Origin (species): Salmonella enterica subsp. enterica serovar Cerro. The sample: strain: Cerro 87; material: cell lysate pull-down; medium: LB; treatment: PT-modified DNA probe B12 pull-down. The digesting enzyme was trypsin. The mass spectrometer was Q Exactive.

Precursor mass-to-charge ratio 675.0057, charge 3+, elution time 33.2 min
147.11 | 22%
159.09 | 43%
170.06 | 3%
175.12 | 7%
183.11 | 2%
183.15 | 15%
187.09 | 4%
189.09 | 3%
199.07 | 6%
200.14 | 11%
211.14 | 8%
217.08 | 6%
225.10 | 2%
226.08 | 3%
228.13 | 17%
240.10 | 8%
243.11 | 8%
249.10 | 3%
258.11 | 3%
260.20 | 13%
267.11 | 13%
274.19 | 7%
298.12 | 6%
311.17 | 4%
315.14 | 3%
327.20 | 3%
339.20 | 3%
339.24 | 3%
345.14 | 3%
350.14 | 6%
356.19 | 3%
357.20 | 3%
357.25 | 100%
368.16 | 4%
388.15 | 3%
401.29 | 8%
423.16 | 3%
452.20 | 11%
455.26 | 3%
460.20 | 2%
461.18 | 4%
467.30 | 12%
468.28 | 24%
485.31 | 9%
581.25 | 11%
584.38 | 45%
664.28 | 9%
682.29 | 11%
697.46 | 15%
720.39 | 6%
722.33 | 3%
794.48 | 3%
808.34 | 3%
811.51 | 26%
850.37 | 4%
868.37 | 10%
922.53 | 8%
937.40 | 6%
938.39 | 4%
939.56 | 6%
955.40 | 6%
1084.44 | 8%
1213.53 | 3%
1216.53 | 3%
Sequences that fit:
  WQHETWSEQNIVQPLK: 0.99
Modified residues: none; Molecular formula: C92H135N25O27; Theoretical neutral mass: 2021.9959 Da; Precursor error: -0.3 ppm; Matched intensity: 88%; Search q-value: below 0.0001; Observed mass: 2021.995 Da
Fragment annotation:
147.11 | 22% [y1]
159.09 | 43% [imm W]
170.06 | 3% [?]
175.12 | 7% [?]
183.11 | 2% [?]
183.15 | 15% [internal-PL-CO]
187.09 | 4% [?]
189.09 | 3% [internal-SE-CO]
199.07 | 6% [internal-SE-H2O]
200.14 | 11% [internal-NI-CO]
211.14 | 8% [internal-PL]
217.08 | 6% [internal-SE]
225.10 | 2% [?]
226.08 | 3% [?]
228.13 | 17% [internal-NI]
240.10 | 8% [internal-EQ-H2O]
243.11 | 8% [internal-QN]
249.10 | 3% [internal-HE-H2O]
258.11 | 3% [internal-EQ]
260.20 | 13% [y2]
267.11 | 13% [internal-HE]
274.19 | 7% [?]
298.12 | 6% [b2-NH3]
311.17 | 4% [?]
315.14 | 3% [b2]
327.20 | 3% [internal-NIV]
339.20 | 3% [internal-QPL]
339.24 | 3% [y3-H2O]
345.14 | 3% [internal-SEQ]
350.14 | 6% [internal-HET-H2O]
356.19 | 3% [internal-QNI]
357.20 | 3% [?]
357.25 | 100% [y3]
368.16 | 4% [internal-HET]
388.15 | 3% [?]
401.29 | 8% [?]
423.16 | 3% [?]
452.20 | 11% [b3]
455.26 | 3% [internal-QNIV]
460.20 | 2% [?]
461.18 | 4% [?]
467.30 | 12% [y4-H2O]
468.28 | 24% [y4-NH3]
485.31 | 9% [y4]
581.25 | 11% [b4]
584.38 | 45% [y5]
664.28 | 9% [b5-H2O]
682.29 | 11% [b5]
697.46 | 15% [y6]
720.39 | 6% [?]
722.33 | 3% [?]
794.48 | 3% [y7-NH3]
808.34 | 3% [?]
811.51 | 26% [y7]
850.37 | 4% [b6-H2O]
868.37 | 10% [b6]
922.53 | 8% [y8-NH3]
937.40 | 6% [b7-H2O]
938.39 | 4% [b7-NH3]
939.56 | 6% [y8]
955.40 | 6% [b7]
1084.44 | 8% [b8]
1213.53 | 3% [?]
1216.53 | 3% [?]